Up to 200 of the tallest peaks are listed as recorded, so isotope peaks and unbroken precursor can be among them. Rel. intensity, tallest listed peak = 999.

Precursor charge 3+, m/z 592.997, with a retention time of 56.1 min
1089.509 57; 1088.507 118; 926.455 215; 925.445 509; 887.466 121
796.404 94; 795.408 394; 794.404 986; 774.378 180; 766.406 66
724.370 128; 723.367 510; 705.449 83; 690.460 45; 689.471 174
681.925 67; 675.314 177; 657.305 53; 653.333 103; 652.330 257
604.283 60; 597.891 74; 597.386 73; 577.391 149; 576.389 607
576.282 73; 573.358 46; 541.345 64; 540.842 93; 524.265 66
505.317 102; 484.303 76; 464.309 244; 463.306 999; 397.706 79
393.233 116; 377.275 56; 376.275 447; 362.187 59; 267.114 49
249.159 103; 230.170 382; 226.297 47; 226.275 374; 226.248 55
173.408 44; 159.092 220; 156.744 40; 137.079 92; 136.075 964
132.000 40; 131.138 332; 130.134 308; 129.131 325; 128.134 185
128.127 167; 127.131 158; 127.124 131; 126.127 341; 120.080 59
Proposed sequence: (+229.16)-YMGAAAMYLISK(+229.16)
Match confidence: 0.99
Elemental formula: C76[13C]8H135N15[15N]2O20S2; Backbone bonds with an ion: 9 of 11; Species: Homo sapiens; Neutral mass: 1775.969 Da; Residues the ladder does not order: M2-A4
Annotation: 126.127 reporter ion | 127.124 reporter ion | 127.131 reporter ion | 128.127 reporter ion | 128.134 reporter ion | 129.131 reporter ion | 130.134 reporter ion | 131.138 reporter ion | 136.075 imm. Y | 137.079 imm. Y+i | 230.170 whole tag | 376.275 y1 | 377.275 y1+i | 393.233 b1 | 463.306 y2 | 464.309 y2+i | 576.389 y3 | 577.391 y3+i | 652.330 b4 | 653.333 b4+i | 689.471 y4 | 723.367 b5 | 724.370 b5+i | 766.406 a6 | 794.404 b6 | 795.408 b6+i | 796.404 b6+2i | 925.445 b7 | 926.455 b7+i | 1088.507 b8 | 1089.509 b8+i

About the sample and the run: Organism of origin: Homo sapiens. Cell pellets lysed in SDT buffer, FASP trypsin digestion, TMT 6-plex labelling, high-pH reverse-phase fractionation, nanoLC C18 separation, Orbitrap data-dependent top10 HCD acquisition in positive mode. Experimental condition: strain: SaOS-2; material: osteosarcoma cells; tmt mix: MST4 overexpression and empty vector control, three replicates each. Cleaved with trypsin. The spectra come from Orbitrap Fusion, and fragmentation was by HCD.